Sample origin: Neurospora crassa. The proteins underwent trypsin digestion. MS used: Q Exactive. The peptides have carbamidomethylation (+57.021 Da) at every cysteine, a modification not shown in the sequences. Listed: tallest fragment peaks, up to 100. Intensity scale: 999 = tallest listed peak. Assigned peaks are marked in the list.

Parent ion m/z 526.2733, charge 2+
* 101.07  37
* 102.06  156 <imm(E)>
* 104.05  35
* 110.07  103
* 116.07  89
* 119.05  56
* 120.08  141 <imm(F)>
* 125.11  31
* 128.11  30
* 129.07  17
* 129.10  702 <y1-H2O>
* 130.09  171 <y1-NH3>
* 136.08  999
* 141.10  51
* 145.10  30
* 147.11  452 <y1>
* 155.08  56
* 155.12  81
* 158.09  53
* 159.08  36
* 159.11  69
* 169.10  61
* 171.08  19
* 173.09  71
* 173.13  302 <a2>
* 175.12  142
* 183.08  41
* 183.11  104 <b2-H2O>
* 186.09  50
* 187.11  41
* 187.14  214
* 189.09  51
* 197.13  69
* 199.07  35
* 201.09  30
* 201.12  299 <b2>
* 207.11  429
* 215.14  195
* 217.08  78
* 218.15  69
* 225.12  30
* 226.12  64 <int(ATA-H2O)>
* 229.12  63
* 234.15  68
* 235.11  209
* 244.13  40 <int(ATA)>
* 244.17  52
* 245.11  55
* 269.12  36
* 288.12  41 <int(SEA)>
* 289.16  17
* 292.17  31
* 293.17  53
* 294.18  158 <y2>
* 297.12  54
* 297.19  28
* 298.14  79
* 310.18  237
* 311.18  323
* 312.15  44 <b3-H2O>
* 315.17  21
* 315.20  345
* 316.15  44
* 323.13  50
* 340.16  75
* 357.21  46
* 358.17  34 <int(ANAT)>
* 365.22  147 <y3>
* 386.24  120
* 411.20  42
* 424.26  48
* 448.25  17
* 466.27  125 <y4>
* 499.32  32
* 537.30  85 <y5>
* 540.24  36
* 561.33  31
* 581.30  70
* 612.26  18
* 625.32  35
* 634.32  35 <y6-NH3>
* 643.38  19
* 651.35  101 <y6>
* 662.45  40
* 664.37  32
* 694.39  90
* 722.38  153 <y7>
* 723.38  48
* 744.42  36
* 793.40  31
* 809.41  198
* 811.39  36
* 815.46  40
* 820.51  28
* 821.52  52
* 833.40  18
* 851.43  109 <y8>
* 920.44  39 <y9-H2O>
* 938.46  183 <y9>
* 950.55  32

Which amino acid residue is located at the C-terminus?
Lysine, written K.

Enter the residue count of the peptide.
It has 10 residues.

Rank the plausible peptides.
1) LSEANATAFK (0.99)

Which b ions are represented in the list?
b2.

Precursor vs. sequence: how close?
Error -2.4 ppm vs. calculated m/z 526.2746.

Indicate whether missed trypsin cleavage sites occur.
No site was missed.

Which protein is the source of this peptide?
RanBD1 domain-containing protein (NCU16888, V5IPH6), residues 486 to 495.